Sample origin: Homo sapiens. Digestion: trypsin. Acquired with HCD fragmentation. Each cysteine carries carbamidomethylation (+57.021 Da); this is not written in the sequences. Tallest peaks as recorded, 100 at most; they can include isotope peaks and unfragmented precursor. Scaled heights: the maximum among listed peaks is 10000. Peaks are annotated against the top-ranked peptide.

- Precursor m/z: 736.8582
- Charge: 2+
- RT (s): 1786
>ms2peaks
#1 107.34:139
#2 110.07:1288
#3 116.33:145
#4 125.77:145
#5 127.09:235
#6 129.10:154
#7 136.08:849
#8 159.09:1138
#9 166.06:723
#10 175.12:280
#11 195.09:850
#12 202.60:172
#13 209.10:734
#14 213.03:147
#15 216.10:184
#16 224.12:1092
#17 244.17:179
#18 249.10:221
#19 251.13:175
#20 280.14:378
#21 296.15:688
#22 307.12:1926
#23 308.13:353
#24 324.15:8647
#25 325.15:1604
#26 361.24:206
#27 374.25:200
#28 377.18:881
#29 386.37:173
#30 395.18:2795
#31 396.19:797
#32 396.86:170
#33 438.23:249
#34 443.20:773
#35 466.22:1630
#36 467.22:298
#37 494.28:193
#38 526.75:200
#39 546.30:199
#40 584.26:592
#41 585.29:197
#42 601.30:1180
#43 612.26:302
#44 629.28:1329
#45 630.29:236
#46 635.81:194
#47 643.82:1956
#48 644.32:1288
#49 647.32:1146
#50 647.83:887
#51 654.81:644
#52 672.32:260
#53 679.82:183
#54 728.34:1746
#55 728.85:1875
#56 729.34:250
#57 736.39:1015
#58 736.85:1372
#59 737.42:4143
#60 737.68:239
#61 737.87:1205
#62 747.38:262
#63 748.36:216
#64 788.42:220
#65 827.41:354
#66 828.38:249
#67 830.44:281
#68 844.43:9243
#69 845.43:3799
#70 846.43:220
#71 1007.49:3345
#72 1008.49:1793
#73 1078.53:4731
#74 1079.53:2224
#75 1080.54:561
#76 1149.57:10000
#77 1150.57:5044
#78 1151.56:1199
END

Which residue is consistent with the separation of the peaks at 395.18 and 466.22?
It works out to 71.04, which fits alanine (A) (residue mass 71.04).

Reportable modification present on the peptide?
The answer is no.

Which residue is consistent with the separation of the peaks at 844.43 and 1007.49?
Here the gap is 163.06, a match for tyrosine (Y) with its residue mass of 163.06.

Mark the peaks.
110.07,Imm-H
136.08,Imm-Y
159.09,Imm-W
175.12,y1
209.10,internal HA
216.10,internal QS
280.14,internal HAA
296.15,a2
324.15,b2
325.15,b2 iso1
395.18,b3
396.19,b3 iso1
438.23,a4
443.20,internal HAAY
466.22,b4
467.22,b4 iso1
629.28,b5
630.29,b5 iso1
643.82,y12++
644.32,y12++ iso1
728.34,precursor-NH3++
728.85,precursor-NH3++ iso1
729.34,precursor-NH3++ iso2
747.38,y7
827.41,y8-NH3
844.43,y8
845.43,y8 iso1
846.43,y8 iso2
1007.49,y9
1008.49,y9 iso1
1078.53,y10
1079.53,y10 iso1
1080.54,y10 iso2
1149.57,y11
1150.57,y11 iso1
1151.56,y11 iso2

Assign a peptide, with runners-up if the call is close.
WHAAYPAQAQSSR
Probability: 99%